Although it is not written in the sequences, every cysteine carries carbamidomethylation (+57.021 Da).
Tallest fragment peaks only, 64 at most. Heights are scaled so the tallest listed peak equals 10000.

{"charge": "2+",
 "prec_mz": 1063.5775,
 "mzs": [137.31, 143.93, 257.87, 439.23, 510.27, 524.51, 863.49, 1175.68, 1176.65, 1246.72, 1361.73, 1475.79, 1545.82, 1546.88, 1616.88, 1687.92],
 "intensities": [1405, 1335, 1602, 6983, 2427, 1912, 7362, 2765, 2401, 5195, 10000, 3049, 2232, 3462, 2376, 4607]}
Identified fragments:
1361.73  y15
863.49  y9
439.23  b6
1246.72  y14
1687.92  y19
1175.68  y13
510.27  b7
1616.88  y18
1545.82  y17
Candidate peptides:
- AAGPAAAAALDALGAAPAAALGHAR: strong
Modifications: none
Calculated monoisotopic mass: 2125.1392 Da
Bond coverage: 7 of 24
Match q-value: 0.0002
Precursor neutral mass: 2125.140 Da

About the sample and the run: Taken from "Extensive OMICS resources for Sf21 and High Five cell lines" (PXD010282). Organisms in this study: Spodoptera frugiperda and Trichoplusia ni. Sample details: strain: High Five; material: cells; extract: tryptic peptides, high pH reversed-phase prefractionated; method: MaxQuant Andromeda peak list, HCD FTMS. Protease for the digest: trypsin. Peaks come from MaxQuant's processed lists, in which most multiply charged fragments are given as 1+.